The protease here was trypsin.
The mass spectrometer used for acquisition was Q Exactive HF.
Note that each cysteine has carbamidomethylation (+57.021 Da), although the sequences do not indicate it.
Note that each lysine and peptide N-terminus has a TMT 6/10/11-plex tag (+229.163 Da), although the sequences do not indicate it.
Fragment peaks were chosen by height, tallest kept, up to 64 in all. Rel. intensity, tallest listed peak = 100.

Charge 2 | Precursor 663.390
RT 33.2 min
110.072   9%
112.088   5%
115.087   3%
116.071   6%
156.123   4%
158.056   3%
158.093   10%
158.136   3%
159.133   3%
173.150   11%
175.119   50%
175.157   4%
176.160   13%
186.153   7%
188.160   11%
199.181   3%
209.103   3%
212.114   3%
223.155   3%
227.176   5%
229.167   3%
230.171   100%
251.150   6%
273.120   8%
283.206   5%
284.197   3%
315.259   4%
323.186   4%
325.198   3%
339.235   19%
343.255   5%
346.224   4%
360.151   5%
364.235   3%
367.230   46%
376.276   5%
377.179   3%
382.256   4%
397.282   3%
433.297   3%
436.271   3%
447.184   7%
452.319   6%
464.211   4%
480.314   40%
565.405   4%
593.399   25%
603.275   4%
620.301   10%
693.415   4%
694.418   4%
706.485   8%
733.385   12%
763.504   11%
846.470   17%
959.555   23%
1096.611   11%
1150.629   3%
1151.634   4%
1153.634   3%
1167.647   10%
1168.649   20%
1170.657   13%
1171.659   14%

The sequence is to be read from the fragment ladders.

Since the precursor at m/z 663.390 has charge 2+, its neutral mass is 1324.765 Da.

Starting from water plus a proton (19.018), the y series reads from the C-terminus:
y1 175.119: +156.101 = R
y3 377.179: +202.060 = a gap, perhaps A + M, or D + S
y4 464.211: +87.032 = S
y ion 620.301: +156.090 = a gap, perhaps R, or G + V
y ion 733.385: +113.084 = L/I
y ion 846.470: +113.085 = L/I
y ion 959.555: +113.085 = L/I
Between the last y ion and the whole peptide (MH+): 366.22 = H with the terminal +229.16

The b series goes from the N-terminus, and its starting value is a proton (1.007):
b1 367.230: +366.223 = H with the terminal +229.16
b2 480.314: +113.084 = L/I
b3 593.399: +113.085 = L/I
b4 706.485: +113.086 = L/I
b5 763.504: +57.019 = G

Across the two ladders, b 763.504 to the complement of y 464.211: 99.06 = V

Result: HLLLGVS(202.060 Da)R, incomplete where a mass is shown. Read L as L or I.

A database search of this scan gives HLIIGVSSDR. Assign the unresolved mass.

SD accounts for the 202.060 gap (calc. 202.059).
Total: 1324.767 Da calculated, 1324.765 Da from the precursor.

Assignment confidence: 90%
Fragment ions:
175.12  y1
377.18  y3
464.21  y4
620.30  y6
733.39  y7
846.47  y8
959.56  y9
367.23  b1
480.31  b2
593.40  b3
706.49  b4
763.50  b5
382.26  b5(2+)
158.09  y1-17
273.12  y2-17
360.15  y3-17
447.18  y4-17
603.28  y6-17
339.24  a1
452.32  a2
565.41  a3
199.18  int(LI-28)
227.18  int(LI)
284.20  int(IIG)
397.28  int(LIIG)
110.07  immonium H
112.09  immonium R-17
230.17  cleaved tag